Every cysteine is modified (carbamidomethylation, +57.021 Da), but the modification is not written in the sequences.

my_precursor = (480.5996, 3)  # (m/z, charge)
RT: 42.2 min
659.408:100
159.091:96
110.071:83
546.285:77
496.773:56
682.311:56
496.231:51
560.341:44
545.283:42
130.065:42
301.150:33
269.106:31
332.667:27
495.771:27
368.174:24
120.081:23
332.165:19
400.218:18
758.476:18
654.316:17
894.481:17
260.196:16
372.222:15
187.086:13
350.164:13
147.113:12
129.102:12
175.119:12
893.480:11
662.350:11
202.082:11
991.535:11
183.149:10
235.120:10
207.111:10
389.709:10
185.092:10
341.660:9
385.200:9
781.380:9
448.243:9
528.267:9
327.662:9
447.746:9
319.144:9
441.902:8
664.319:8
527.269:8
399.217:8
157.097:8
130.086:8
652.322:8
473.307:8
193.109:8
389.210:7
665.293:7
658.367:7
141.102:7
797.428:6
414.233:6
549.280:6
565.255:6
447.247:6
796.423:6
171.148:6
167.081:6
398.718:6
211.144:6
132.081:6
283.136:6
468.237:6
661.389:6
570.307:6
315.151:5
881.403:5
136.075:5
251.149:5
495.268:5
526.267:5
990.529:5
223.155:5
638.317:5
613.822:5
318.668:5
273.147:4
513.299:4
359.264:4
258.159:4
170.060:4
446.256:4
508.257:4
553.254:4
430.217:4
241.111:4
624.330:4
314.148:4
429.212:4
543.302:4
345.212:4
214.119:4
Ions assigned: 659.41 y6, 159.09 imm. W, 110.07 imm. H, 682.31 b5, 496.23 b4, 560.34 y5, 301.15 int(VSN), 269.11 b2, 368.17 b3, 400.22 int(VVSN), 758.48 y7, 654.32 a5, 260.20 y2, 350.16 b3-H2O, 147.11 y1, 129.10 y1-H2O, 202.08 int(SN), 341.66 b5^2+, 781.38 b6, 130.09 y1-NH3, 473.31 y4, 414.23 int(SNVL), 468.24 a4, 359.26 y3, 241.11 a2, 214.12 int(NV)
Suggested sequence: HMVQWVVSNVLK [high, 99%]
PTMs: none | Elemental formula: C66H106N18O16S | Theoretical neutral mass: 1438.7755 Da | Mass error: +1.0 ppm | Bonds covered: 10 of 11 | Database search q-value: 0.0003 | Precursor neutral mass: 1438.777 Da

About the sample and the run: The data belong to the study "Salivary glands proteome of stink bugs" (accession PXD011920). Salivary glands of four mature females per species dissected, sonicated in extraction buffer, centrifuged; reduced, alkylated, 2D Clean-Up Kit, in-solution trypsin digestion; nanoLC-ESI Q Exactive Plus, positive mode. Conditions of this sample: material: salivary glands (mature females); extract: soluble protein, trypsin digest. Digest: trypsin. Mass spectrometer used: Q Exactive Plus.